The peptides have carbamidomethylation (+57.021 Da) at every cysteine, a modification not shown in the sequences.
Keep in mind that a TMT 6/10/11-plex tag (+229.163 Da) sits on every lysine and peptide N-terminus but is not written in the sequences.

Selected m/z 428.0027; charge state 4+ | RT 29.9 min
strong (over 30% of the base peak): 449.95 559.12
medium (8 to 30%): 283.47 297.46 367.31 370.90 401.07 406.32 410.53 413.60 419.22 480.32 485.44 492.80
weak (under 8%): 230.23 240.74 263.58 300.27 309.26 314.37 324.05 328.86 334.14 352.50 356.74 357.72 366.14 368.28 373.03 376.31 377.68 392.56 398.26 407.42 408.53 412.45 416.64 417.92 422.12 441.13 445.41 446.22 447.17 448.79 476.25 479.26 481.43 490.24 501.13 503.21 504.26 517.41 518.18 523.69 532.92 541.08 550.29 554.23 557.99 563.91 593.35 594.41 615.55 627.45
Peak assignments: 297.46: b3(2+) | 367.31: b1 | 368.28: b1 iso1 | 370.90: b4(2+) | 376.31: y1 | 401.07: y5(2+) | 406.32: b5(2+) | 449.95: y6(2+) | 480.32: b2 | 481.43: b2 iso1 | 485.44: y7(2+) | 490.24: y2 | 559.12: y8(2+) | 593.35: b3 | 594.41: b3 iso1 | 615.55: y9(2+)
Peptide matches:
1) HIIFAPSSHNK [high, 99%]
Molecular formula: C73[13C]8H127N19[15N]2O19; Mass error: -0.5 ppm; Cleavages seen: 8 of 10; Protein's organism: Homo sapiens; Measured neutral mass: 1707.982 Da; Residues whose order the peaks leave open: S7-H9

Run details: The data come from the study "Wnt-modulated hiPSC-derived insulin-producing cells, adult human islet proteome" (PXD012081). Organism(s): Homo sapiens. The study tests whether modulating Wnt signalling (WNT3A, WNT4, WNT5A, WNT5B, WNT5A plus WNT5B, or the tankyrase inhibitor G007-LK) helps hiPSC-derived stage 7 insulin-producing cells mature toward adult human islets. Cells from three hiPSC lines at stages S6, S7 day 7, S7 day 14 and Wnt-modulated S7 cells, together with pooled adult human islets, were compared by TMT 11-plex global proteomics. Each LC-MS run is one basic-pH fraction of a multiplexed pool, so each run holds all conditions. The sample: run type: fraction series; material: hiPSC-derived pancreatic endocrine cells and adult pancreatic islets (mixed in TMT pool); extract: basic pH reversed-phase peptide fraction. Digestion was done with trypsin. Instrument: Orbitrap Fusion (fragmentation by CID). MS2 resolution: low (0.5 m/z tolerance).